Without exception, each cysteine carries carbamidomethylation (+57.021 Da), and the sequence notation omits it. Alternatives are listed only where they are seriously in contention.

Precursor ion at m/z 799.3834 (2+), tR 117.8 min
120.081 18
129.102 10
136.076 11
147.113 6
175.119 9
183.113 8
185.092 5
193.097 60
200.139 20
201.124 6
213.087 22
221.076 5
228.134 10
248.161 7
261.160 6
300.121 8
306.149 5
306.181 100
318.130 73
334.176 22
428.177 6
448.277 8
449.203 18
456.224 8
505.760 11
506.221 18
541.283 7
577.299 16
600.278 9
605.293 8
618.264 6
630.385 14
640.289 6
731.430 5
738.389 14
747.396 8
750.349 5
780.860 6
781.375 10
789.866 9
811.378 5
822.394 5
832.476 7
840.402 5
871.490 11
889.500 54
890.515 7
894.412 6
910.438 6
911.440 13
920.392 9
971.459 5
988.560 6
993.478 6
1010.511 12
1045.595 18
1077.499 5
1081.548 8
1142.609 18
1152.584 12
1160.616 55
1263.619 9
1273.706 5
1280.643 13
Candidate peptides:
- QTCHISIAVAAQPDS | 99%
Modified residues: only the fixed ones
Elemental formula: C66H108N20O24S
Intensity explained: 25%
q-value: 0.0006
Order taken from the database: Q1-I5, S6-I7, D14-S15
Fragment annotation: 213.087 = b2-NH3; 221.076 = y2; 300.121 = y3-H2O; 318.130 = y3; 428.177 = y4-H2O; 456.224 = b8++; 505.760 = b9++; 640.289 = b5; 822.394 = b7-H2O; 840.402 = b7; 894.412 = b8-NH3; 911.440 = b8; 993.478 = b9-NH3; 1010.511 = b9; 1081.548 = b10; 1152.584 = b11; 1263.619 = b12-NH3; 1280.643 = b12

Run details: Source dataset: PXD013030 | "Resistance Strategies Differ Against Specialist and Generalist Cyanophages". Sample conditions: organism: Synechococcus; treatment: cyanophage infection. The sample was digested using trypsin. Spectra were acquired by HCD fragmentation; the instrument was Q Exactive.